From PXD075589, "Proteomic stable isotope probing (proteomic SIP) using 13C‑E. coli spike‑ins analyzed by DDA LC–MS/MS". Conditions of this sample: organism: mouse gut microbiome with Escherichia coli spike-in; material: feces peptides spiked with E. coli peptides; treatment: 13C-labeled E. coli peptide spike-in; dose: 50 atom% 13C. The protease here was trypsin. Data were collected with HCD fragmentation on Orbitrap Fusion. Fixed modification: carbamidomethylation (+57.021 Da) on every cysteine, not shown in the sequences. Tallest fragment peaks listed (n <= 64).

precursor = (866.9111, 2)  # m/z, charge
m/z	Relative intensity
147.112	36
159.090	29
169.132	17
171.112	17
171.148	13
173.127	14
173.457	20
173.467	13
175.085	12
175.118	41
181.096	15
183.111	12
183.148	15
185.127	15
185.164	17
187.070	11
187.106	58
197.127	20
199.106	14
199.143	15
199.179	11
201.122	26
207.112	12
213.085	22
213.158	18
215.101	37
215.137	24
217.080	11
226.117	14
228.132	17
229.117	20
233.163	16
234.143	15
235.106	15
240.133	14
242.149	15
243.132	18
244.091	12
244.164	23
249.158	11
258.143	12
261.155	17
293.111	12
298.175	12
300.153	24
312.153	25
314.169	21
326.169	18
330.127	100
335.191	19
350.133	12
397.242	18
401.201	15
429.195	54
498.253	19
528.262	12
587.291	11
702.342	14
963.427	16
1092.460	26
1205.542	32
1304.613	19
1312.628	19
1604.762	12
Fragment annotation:
y1 147.11
a2 187.11
b2 215.10
y2 234.14
internal VDV 314.17
b3 330.13
y3 335.19
a4 401.20
b4 429.20
y4 498.25
b5 528.26
y6 702.34
y9 1092.46
y10 1205.54
y11 1304.61
First choice: DVDVVLECTGFYTSK [99%]
Mods: only the fixed ones
Chemical formula: C76H117N17O27S
Calculated mass: 1731.8026 Da
Precursor error: +2.9 ppm
Intensity explained: 37%
Bonds covered: 10 of 14
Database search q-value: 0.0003
Precursor neutral mass: 1731.808 Da
Residues the ladder does not order: D1-V2, E7-T9, G10-F11